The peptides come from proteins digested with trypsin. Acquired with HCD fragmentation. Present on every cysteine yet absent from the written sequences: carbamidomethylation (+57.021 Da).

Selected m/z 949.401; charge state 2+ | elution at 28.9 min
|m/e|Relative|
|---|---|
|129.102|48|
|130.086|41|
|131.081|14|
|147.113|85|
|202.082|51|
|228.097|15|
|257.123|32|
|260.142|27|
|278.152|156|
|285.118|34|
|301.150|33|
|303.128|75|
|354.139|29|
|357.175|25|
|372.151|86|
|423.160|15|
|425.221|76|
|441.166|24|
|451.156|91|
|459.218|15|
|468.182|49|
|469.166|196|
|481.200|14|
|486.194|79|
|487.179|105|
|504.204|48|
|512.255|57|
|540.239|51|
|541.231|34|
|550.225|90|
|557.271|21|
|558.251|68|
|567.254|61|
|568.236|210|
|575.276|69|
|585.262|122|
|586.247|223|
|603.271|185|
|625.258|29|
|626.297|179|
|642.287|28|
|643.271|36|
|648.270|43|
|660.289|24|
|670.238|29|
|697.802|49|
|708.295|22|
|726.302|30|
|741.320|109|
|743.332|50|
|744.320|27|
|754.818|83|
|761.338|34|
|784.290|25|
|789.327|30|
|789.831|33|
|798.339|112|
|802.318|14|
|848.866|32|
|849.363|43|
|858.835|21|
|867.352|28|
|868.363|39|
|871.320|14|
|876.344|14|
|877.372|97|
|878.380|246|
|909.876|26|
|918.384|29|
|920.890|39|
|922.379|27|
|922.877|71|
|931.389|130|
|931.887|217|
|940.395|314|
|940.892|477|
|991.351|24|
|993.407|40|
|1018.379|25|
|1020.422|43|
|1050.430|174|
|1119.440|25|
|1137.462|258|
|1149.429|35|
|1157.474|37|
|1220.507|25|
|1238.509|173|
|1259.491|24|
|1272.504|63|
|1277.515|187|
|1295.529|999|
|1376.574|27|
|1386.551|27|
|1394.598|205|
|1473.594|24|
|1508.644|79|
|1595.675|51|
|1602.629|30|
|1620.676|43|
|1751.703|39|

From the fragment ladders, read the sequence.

Neutral precursor mass: 1896.787 Da, from m/z 949.401 at charge 2+.

From a start of water plus a proton (19.018), the y ions read from the C-terminal end:
y1 147.113: +128.095 = K
y2 278.152: +131.039 = M
y3 425.221: +147.069 = F
y4 512.255: +87.034 = S
y5 626.297: +114.042 = N
y6 741.320: +115.023 = D
y7 878.380: +137.060 = H
y8 993.407: +115.027 = D
y9 1050.430: +57.023 = G
y10 1137.462: +87.032 = S
y11 1238.509: +101.047 = T
y12 1295.529: +57.020 = G
y13 1394.598: +99.069 = V
y14 1508.644: +114.046 = N
y15 1595.675: +87.031 = S
Remaining mass between the last y ion and MH+: 302.12 = a stretch that the mass alone does not identify

Start at 1.007 (a proton) and follow the b series from the N-terminus:
b? 202.082: +201.075 = a gap consistent with N + S
b? 303.128: +101.046 = T
b? 504.204: +201.076 = a gap consistent with N + S
b? 603.271: +99.067 = V
b? 660.289: +57.018 = G
b? 761.338: +101.049 = T
b? 1020.422: +259.084 = a gap consistent with C(+57.02) + V, or M + Q
b? 1157.474: +137.052 = H
b? 1272.504: +115.030 = D
b? 1386.551: +114.047 = N
b? 1473.594: +87.043 = S
b? 1751.703: +278.109 = a gap consistent with D + Y, or F + M
Between the last b ion and the whole peptide (MH+ - H2O): 128.08 = K

Combined: <201.075>TSNVGTSGDHDNSFMK. These steps give only the mass of each gap.

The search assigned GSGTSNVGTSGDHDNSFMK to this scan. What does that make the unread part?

The gap of 201.075 is GSG, calculated 201.075.
Calculated mass 1896.791 Da; observed 1896.787 Da.

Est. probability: 99%
Peak assignments: 147.113 -> y1, 278.152 -> y2, 425.221 -> y3, 512.255 -> y4, 626.297 -> y5, 741.320 -> y6, 878.380 -> y7, 993.407 -> y8, 1050.430 -> y9, 1137.462 -> y10, 1238.509 -> y11, 1295.529 -> y12, 648.270 -> y12 2+, 1394.598 -> y13, 697.802 -> y13 2+, 1508.644 -> y14, 754.818 -> y14 2+, 1595.675 -> y15, 798.339 -> y15 2+, 848.866 -> y16 2+, 877.372 -> y17 2+, 920.890 -> y18 2+, 202.082 -> b3, 303.128 -> b4, 504.204 -> b6, 603.271 -> b7, 660.289 -> b8, 761.338 -> b9, 1020.422 -> b12, 1157.474 -> b13, 1272.504 -> b14, 1386.551 -> b15, 1473.594 -> b16, 1751.703 -> b18, 876.344 -> b18 2+, 129.102 -> y1-H2O, 130.086 -> y1-NH3, 260.142 -> y2-H2O, 1119.440 -> y10-H2O, 1220.507 -> y11-H2O, 1277.515 -> y12-H2O, 1376.574 -> y13-H2O, 789.327 -> y15-H2O 2+, 789.831 -> y15-NH3 2+, 868.363 -> y17-H2O 2+, 285.118 -> b4-H2O, 372.151 -> b5-H2O, 486.194 -> b6-H2O, 487.179 -> b6-NH3, 585.262 -> b7-H2O, 586.247 -> b7-NH3, 642.287 -> b8-H2O, 643.271 -> b8-NH3, 743.332 -> b9-H2O, 744.320 -> b9-NH3, 1602.629 -> b17-H2O, 802.318 -> b17-NH3 2+, 867.352 -> b18-H2O 2+, 575.276 -> a7, 940.395 -> prec-H2O 2+, 940.892 -> prec-NH3 2+, 301.150 -> SNV internal, 849.363 -> y16 2+ isotope